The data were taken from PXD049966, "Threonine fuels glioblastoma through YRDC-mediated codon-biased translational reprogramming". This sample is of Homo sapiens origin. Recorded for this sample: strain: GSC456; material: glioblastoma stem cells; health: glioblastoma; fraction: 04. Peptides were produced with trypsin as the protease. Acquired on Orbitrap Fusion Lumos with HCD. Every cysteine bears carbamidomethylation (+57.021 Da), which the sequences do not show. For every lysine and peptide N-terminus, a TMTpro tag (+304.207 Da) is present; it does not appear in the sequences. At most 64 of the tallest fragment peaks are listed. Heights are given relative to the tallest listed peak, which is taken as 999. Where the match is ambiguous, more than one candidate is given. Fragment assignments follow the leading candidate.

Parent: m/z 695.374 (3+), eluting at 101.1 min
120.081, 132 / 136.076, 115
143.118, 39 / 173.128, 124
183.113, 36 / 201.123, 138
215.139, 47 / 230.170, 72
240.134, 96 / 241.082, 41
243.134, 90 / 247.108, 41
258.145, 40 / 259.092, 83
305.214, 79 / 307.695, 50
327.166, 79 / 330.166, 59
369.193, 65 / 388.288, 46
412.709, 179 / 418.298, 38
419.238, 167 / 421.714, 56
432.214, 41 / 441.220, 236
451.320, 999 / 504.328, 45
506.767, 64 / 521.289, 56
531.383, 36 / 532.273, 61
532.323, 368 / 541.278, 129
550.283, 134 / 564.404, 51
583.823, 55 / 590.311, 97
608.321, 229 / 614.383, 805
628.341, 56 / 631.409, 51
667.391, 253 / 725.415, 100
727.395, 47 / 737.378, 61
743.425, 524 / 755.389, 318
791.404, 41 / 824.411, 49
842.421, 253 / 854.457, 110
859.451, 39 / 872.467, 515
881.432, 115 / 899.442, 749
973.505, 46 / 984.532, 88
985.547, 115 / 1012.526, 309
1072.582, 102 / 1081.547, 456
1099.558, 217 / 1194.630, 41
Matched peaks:
451.320 y1
614.383 y2
307.695 y2^2
743.425 y3
872.467 y4
985.547 y5
1072.582 y6
521.289 b2
608.321 b3
755.389 b4
842.421 b5
899.442 b6
1012.526 b7
1099.558 b8
725.415 y3-18
854.457 y4-18
590.311 b3-18
737.378 b4-18
824.411 b5-18
881.432 b6-18
1081.547 b8-18
1194.630 b9-18
727.395 a4
984.532 a7
173.128 internal-LS-28
183.113 internal-LS-18
201.123 internal-LS
215.139 internal-LE-28
240.134 internal-SGL-18
241.082 internal-EE-18
243.134 internal-LE
258.145 internal-SGL
259.092 internal-EE
330.166 internal-SLE
120.081 Imm-F
136.076 Imm-Y
305.214 cleaved tag
Candidate: DTSFSGLSLEEYK
Assignment confidence: very high
Close rivals: none
Modified residues: only the fixed ones | Formula: C81[13C]14H148N16[15N]4O31 | Intensity explained: 75% | Bond coverage: 11 of 12 | From protein: Ubiquinol-cytochrome c reductase complex assembly factor 2 (UQCC2, Q9BRT2) | Protein positions: 77-89